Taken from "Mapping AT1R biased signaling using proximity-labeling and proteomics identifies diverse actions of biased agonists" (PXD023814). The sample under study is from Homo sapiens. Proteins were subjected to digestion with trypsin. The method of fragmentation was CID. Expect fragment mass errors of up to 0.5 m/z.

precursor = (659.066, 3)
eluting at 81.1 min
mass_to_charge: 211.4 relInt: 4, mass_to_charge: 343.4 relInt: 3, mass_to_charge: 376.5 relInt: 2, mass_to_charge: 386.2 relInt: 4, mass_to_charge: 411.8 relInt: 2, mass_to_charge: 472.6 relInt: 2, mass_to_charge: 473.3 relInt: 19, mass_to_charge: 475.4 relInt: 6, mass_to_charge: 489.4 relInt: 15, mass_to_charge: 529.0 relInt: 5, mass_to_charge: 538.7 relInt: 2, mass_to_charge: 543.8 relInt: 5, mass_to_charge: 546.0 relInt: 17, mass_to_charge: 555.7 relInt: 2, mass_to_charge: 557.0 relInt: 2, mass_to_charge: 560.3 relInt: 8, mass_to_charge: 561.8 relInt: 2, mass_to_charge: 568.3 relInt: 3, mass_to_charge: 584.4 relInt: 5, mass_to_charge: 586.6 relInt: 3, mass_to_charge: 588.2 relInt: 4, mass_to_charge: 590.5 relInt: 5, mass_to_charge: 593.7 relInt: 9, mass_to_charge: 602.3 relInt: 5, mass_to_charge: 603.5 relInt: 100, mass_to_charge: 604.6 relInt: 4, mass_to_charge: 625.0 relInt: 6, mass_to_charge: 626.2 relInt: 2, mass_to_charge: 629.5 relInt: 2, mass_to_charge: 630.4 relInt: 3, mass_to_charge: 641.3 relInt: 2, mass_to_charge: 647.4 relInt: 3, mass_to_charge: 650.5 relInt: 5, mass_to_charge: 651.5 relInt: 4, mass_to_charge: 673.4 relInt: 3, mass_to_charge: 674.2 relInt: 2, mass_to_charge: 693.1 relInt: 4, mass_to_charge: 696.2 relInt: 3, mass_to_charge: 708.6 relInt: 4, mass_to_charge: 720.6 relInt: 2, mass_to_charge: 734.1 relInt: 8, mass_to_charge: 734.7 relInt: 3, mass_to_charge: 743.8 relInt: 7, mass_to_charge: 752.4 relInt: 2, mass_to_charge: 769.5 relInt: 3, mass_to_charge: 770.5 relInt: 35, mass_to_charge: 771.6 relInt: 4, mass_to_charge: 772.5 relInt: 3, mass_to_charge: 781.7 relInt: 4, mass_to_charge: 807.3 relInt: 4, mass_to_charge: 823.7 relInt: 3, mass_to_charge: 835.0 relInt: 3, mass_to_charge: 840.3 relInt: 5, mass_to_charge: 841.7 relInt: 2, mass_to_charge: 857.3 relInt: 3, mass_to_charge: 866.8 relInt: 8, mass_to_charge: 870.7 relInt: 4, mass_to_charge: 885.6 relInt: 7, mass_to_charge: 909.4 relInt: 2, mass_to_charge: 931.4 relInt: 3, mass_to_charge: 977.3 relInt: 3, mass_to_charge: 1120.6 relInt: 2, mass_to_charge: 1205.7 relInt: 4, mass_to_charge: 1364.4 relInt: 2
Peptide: (+229.16)-LWPTLHLDPLSPK(+229.16) - very strong
Elemental formula: C89[13C]8H153N19[15N]2O22
Theoretical neutral mass: 1974.1708 Da
Cleavages seen: 9 of 12
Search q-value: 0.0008
Source protein: Nephrocystin-3 (NPHP3, Q7Z494)
Location: 663-675
Precursor neutral mass: 1974.176 Da
Residues the ladder does not order: W2-T4, P12-K13
Fragment annotation:
mz,ion
343.4,b1
473.3,y2
489.4,b6++
546.0,b7++
560.3,y3
568.3,y8++
603.5,b8++
625.0,y9++
673.4,y4
708.6,b10++
770.5,y5
771.6,y5 13C
840.3,b5
885.6,y6
1205.7,b8